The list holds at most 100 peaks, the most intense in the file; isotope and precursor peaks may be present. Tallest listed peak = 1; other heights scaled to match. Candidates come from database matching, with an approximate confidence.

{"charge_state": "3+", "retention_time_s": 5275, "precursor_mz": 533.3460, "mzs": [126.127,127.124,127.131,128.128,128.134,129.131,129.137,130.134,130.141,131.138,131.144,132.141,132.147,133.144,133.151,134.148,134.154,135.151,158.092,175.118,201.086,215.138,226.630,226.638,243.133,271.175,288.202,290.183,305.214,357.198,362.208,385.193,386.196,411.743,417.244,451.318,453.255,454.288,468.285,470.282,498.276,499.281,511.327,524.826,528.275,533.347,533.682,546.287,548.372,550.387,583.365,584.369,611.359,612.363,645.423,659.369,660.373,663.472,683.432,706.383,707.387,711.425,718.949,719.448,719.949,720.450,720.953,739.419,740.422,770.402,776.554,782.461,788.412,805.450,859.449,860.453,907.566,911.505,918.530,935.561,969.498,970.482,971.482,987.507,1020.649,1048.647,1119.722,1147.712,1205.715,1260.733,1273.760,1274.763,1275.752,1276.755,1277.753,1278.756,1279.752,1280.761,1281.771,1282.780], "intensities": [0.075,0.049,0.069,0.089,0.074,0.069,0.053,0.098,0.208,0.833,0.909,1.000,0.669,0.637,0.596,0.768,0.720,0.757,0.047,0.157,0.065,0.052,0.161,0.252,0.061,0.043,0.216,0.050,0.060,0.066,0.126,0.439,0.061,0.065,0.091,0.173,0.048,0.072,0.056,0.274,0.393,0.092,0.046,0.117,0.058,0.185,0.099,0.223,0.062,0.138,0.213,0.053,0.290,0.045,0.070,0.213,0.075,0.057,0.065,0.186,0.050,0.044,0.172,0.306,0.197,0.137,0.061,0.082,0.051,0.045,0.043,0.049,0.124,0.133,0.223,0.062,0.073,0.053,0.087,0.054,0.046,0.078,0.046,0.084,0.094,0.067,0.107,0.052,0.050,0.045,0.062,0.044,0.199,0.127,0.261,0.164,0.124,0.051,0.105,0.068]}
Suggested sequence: [TMTpro]-FRDVIIVK[TMTpro]
Probability: 0.98
Lower-ranked matches: -
Formula: C63[13C]14H130N14[15N]4O17
Theoretical neutral mass: 1597.0212 Da
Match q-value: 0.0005
Source protein: Titin (Ttn, A2ASS6)
Observed mass: 1597.016 Da
Residues the ladder does not order: F1-D3
Assigned peaks:
- 451.318: y1
- 550.387: y2
- 663.472: y3
- 776.554: y4
- 362.208: b3^2
- 411.743: b4^2
- 935.561: b5
- 468.285: b5^2
- 1048.647: b6
- 524.826: b6^2
- 1147.712: b7
- 706.383: b3-NH3
- 805.450: b4-NH3
- 918.530: b5-NH3
- 907.566: a5
- 1020.649: a6
- 1119.722: a7
- 533.347: precursor^3
- 305.214: whole tag
- 126.127: reporter ion
- 127.124: reporter ion
- 127.131: reporter ion
- 128.128: reporter ion
- 128.134: reporter ion
- 129.131: reporter ion
- 129.137: reporter ion
- 130.134: reporter ion
- 130.141: reporter ion
- 131.138: reporter ion
- 131.144: reporter ion
- 132.141: reporter ion
- 132.147: reporter ion
- 133.144: reporter ion
- 133.151: reporter ion
- 134.148: reporter ion
- 134.154: reporter ion
- 135.151: reporter ion
- 533.682: precursor^3 13C
- 707.387: b3-NH3 13C

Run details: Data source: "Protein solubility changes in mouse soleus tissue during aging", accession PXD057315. Taxon: Mus musculus. Tissue fractions run on short gels, in-gel trypsin digestion, 18-plex TMT labelling, basic pH reverse phase fractionation, nano C18 LC-MS/MS (90 min gradient) on Orbitrap Exploris 480, data-dependent HCD. Digestion protease: trypsin. Fragment spectra were generated by HCD and measured on Orbitrap Exploris 480.